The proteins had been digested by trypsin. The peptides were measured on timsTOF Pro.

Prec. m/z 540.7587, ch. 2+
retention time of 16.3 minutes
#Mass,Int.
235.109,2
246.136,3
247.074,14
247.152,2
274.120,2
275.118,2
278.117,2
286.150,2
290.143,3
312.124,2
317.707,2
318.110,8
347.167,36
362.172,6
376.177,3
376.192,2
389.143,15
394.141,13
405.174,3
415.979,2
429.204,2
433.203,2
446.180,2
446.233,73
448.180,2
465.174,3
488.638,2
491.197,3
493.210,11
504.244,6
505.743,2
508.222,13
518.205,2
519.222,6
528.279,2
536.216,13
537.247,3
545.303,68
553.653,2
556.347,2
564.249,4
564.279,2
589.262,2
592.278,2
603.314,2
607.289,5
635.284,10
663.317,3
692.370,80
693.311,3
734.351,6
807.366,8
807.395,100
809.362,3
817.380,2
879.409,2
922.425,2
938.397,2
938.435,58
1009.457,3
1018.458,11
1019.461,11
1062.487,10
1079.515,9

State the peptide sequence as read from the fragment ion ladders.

The 2+ precursor at m/z 540.7587 corresponds to a neutral mass of 1079.503 Da.

y fragments, read from the C-terminus, starting with one water and one proton (19.018):
y2 290.143: +271.125 = a gap consistent with D + R
y3 347.167: +57.024 = G
y4 446.233: +99.066 = V
y5 545.303: +99.070 = V
y6 692.370: +147.067 = F
y7 807.395: +115.025 = D
y8 938.435: +131.040 = M
Between the last y ion and the whole peptide (MH+): 142.08 = a gap consistent with A + A

b ions, from the N-terminus, starting at a proton (1.007):
b(n) 274.120: +273.113 = a gap consistent with C(+57.02) + L/I, or S + W
b(n) 389.143: +115.023 = D
b(n) 536.216: +147.073 = F
b(n) 635.284: +99.068 = V
b(n) 734.351: +99.067 = V
The last b ion falls 328.15 short of MH+ minus water, which corresponds to residues left unassigned

So far the sequence reads [gap 142.08]MDFVVG[gap 271.125], with masses in place of the unread parts.

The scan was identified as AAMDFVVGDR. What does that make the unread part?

142.08 = AA (calculated 142.074)
271.125 = DR (calculated 271.128)
Its calculated mass is 1079.507 Da, and the precursor gives 1079.503.

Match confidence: almost certain, 99%
Explained peaks: y2 290.143; y3 347.167; y4 446.233; y5 545.303; y6 692.370; y7 807.395; y8 938.435; b3 274.120; b4 389.143; b5 536.216; b6 635.284; b7 734.351; y4-NH3 429.204; y5-NH3 528.279; b5-H2O 518.205; a5 508.222; a6 607.289; int. MD 247.074; int. AMD 318.110; int. DFV 362.172; int. MDF 394.141; int. MDFV 493.210